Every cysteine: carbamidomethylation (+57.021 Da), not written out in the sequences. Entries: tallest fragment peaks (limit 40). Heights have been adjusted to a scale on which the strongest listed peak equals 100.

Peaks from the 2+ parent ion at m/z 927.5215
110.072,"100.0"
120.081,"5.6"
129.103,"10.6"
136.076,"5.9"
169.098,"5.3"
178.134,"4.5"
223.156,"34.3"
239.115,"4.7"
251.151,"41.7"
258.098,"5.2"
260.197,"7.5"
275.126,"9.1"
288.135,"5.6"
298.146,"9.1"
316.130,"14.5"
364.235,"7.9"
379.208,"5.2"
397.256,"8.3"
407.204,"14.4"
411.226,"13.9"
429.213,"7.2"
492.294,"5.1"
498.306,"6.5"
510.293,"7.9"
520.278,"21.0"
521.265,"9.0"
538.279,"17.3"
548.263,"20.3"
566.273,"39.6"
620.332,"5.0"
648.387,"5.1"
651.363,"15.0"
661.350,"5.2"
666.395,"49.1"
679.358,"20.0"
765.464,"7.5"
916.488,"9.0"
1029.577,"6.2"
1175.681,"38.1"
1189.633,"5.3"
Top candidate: EWLHLPAEIVPATHIK
How sure: secure
Calculated mass: 1853.0200 Da
Cleavages seen: 9 of 15
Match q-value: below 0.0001
Organism: Neurospora crassa
Observed mass: 1853.028 Da
Peak labels:
110.072,"100.0" = H immonium
120.081,"5.6" = n/a
129.103,"10.6" = y(1)-18
136.076,"5.9" = n/a
169.098,"5.3" = internal PA
178.134,"4.5" = n/a
223.156,"34.3" = internal LH-28
239.115,"4.7" = internal TH
251.151,"41.7" = internal LH
258.098,"5.2" = n/a
260.197,"7.5" = y(2)
275.126,"9.1" = n/a
288.135,"5.6" = a(2)
298.146,"9.1" = n/a
316.130,"14.5" = b(2)
364.235,"7.9" = internal LHL
379.208,"5.2" = n/a
397.256,"8.3" = y(3)
407.204,"14.4" = internal PATH
411.226,"13.9" = internal LPAE
429.213,"7.2" = b(3)
492.294,"5.1" = n/a
498.306,"6.5" = y(4)
510.293,"7.9" = internal PAEIV
520.278,"21.0" = n/a
521.265,"9.0" = n/a
538.279,"17.3" = a(4)
548.263,"20.3" = b(4)-18
566.273,"39.6" = b(4)
620.332,"5.0" = n/a
648.387,"5.1" = y(6)-18
651.363,"15.0" = a(5)
661.350,"5.2" = b(5)-18
666.395,"49.1" = y(6)
679.358,"20.0" = b(5)
765.464,"7.5" = y(7)
916.488,"9.0" = n/a
1029.577,"6.2" = n/a
1175.681,"38.1" = y(11)
1189.633,"5.3" = n/a

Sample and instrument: The sample was taken from Neurospora crassa. Sample details: strain: FGSC 2489; genotype: wild type; medium: Vogel's salts, pre-grown on 2% sucrose; treatment: D-galacturonic acid + L-rhamnose; dose: 1 mM each; time: 2 minute. The digesting enzyme was trypsin. Spectra from Q Exactive.